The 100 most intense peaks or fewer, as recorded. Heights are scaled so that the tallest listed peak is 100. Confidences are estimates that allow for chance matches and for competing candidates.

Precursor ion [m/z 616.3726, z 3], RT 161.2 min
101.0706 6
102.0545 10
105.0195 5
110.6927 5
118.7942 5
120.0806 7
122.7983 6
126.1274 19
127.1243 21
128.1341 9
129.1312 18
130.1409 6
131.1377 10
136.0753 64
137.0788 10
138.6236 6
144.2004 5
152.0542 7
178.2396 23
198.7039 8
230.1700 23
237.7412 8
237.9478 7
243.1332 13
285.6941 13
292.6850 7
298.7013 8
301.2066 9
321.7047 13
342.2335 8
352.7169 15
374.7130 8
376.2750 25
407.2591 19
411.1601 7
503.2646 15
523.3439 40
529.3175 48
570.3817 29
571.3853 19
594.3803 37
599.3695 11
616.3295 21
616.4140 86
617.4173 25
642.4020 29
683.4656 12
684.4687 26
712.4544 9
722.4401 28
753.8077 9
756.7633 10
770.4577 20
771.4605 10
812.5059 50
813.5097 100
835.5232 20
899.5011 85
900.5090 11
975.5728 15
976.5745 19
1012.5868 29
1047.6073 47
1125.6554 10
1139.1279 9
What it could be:
* [TMT6plex]-ALDLQEIIQAFK[TMT6plex], 99%
PTMs: a TMT 6/10/11-plex tag on the N-terminus and a TMT 6/10/11-plex tag on K12; Chemical formula: C80[13C]8H145N17[15N]2O23; Calculated monoisotopic mass: 1846.0970 Da; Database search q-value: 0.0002; Protein match: Truncated tri-partite motif protein 5 (C6KED5); Order not fixed by the main ion series: L2-D3
Peak annotations:
376.2750,y1
523.3439,y2
594.3803,y3
722.4401,y4
835.5232,y5
301.2066,b1
529.3175,b3
642.4020,b4
770.4577,b5
899.5011,b6
1012.5868,b7
101.0706,imm(Q)
102.0545,imm(E)
120.0806,imm(F)
230.1700,whole tag
126.1274,reporter
127.1243,reporter
128.1341,reporter
129.1312,reporter
130.1409,reporter
131.1377,reporter
771.4605,b5 iso1
900.5090,b6 iso1

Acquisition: The sample was obtained from Felis catus. The protease used was trypsin. Run on Orbitrap Fusion Lumos.